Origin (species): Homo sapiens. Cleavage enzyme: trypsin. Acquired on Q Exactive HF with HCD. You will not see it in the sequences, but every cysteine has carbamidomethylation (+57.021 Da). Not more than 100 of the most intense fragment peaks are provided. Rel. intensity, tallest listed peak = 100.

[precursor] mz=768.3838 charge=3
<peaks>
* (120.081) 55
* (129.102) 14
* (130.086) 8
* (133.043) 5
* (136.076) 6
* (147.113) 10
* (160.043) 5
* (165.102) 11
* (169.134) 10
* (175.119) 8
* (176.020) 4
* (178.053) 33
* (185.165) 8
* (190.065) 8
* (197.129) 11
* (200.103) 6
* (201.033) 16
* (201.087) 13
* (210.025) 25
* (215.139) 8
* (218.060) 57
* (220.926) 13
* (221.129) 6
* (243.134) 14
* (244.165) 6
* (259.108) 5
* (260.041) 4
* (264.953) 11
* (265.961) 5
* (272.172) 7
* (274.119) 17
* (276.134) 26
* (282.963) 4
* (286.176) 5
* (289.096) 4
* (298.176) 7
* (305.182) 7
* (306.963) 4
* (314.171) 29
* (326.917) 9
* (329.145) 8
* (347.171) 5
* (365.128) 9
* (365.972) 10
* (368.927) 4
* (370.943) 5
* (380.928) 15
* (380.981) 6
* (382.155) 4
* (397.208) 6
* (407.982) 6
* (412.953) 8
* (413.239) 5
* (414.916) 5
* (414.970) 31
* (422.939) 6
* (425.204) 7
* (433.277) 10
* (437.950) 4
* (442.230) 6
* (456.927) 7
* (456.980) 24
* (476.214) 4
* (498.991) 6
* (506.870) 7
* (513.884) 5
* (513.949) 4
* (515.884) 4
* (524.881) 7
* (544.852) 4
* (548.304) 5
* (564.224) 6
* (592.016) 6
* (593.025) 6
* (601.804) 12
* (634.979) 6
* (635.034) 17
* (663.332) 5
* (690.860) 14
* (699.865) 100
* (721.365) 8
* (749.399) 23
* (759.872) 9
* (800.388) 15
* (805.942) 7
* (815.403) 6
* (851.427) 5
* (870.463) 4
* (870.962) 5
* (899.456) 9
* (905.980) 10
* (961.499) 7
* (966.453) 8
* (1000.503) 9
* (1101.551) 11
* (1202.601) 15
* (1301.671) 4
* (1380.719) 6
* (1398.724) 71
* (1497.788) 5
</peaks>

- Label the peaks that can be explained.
  y1 147.113 | y3 305.182 | y4 433.277 | y5 548.304 | y6 663.332 | y7 800.388 | y8 899.456 | y9 1000.503 | y11²⁺ 601.804 | y12 1301.671 | y13 1398.724 | y13²⁺ 699.865 | y14 1497.788 | y14²⁺ 749.399 | y15²⁺ 805.942 | y16²⁺ 870.463 | y17²⁺ 905.980 | b2 218.060 | b3 365.128 | b5 564.224 | y1-H2O 129.102 | y1-NH3 130.086 | y13-H2O 1380.719 | y13-H2O²⁺ 690.860 | y18-NH3²⁺ 961.499 | a2 190.065 | int VP-CO 169.134 | int VP 197.129 | int QA 200.103 | int AE 201.087 | int EI-CO 215.139 | int EI 243.134 | int FQ 276.134 | int PVT 298.176 | int AEI 314.171 | int QAE 329.145 | int FQA 347.171 | int AEIV 413.239 | int QAEI 442.230 | int FQAE 476.214 | imm(F) 120.081 | imm(C(cam)) 133.043 | y16²⁺ 13C 870.962

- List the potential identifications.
  GCFQAEIVPVTTTVHDDKGTK
Confidence in the match: secure, 99%